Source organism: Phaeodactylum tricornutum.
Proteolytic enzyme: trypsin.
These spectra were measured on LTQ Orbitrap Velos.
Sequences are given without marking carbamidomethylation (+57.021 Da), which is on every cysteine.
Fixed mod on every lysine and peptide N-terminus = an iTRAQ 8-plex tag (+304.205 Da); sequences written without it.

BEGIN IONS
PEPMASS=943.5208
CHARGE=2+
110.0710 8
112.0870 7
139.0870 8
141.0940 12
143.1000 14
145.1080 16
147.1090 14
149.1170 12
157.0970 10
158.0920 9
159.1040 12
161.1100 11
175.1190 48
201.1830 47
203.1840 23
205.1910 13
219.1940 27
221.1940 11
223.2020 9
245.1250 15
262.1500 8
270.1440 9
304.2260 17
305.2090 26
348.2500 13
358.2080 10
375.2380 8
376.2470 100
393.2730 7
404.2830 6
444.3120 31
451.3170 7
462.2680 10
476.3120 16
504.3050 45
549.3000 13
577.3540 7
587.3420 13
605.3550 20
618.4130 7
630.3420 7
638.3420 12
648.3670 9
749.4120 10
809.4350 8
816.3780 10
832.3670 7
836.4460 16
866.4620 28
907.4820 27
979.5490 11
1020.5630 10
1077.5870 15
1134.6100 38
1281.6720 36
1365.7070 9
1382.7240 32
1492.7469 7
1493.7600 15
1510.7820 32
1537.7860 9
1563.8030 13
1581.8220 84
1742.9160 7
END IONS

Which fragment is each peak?
175.1190 y1, 262.1500 y2, 375.2380 y3, 462.2680 y4, 549.3000 y5, 648.3670 y6, 749.4120 y7, 836.4460 y8, 907.4820 y9, 1020.5630 y10, 1077.5870 y11, 1134.6100 y12, 1281.6720 y13, 1382.7240 y14, 1510.7820 y15, 376.2470 b1, 504.3050 b2, 605.3550 b3, 809.4350 b5, 866.4620 b6, 979.5490 b7, 158.0920 y1-NH3, 245.1250 y2-NH3, 358.2080 y3-NH3, 1365.7070 y14-NH3, 1493.7600 y15-NH3, 587.3420 b3-H2O, 348.2500 a1, 476.3120 a2, 577.3540 a3, 112.0870 immonium R-NH3

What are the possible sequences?
AQTFGGIASTVSSLSR
Probability correct: 99%
Close rivals: none found

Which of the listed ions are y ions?
y1, y2, y3, y4, y5, y6, y7, y8, y9, y10, y11, y12, y13, y14 and y15.

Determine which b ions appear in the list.
b1, b2, b3, b5, b6 and b7.